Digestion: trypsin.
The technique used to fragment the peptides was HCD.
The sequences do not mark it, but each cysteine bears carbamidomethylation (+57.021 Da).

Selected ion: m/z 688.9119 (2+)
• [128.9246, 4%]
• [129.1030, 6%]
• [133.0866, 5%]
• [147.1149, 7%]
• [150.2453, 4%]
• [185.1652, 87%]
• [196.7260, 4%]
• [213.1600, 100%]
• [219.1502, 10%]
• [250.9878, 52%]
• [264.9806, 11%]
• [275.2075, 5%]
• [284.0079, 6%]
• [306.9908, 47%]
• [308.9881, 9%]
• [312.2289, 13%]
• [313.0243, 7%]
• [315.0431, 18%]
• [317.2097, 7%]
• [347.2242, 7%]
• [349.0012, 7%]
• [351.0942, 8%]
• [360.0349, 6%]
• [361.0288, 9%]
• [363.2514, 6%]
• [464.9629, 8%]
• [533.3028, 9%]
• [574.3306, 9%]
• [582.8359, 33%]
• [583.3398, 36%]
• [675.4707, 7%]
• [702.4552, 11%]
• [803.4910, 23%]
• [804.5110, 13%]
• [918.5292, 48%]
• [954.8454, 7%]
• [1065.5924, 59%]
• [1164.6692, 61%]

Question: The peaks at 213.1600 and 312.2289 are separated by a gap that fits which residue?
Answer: The gap equals 99.0689 and corresponds to valine (V), which has a residue mass of 99.0684.

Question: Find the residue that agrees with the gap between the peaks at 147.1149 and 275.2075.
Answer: A gap of 128.0926 fits lysine (K), residue mass 128.0950.

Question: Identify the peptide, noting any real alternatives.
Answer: LVVFDTSLQVKK (confidence 99%)

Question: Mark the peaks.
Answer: {"y1-H2O": 129.1030, "y1": 147.1149, "a2": 185.1652, "b2": 213.1600, "y2": 275.2075, "b3": 312.2289, "y9^2": 533.3028, "b5": 574.3306, "y10^2": 582.8359, "y10^2 isotope": 583.3398, "y6": 702.4552, "y7": 803.4910, "y8": 918.5292, "y9": 1065.5924, "y10": 1164.6692}

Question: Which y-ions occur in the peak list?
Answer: y1, y2, y6, y7, y8, y9 and y10.

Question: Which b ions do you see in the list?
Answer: b2, b3 and b5.

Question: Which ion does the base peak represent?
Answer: For m/z 213.1600, the assignment is b2: the first 2 residues (LV), charge 1+.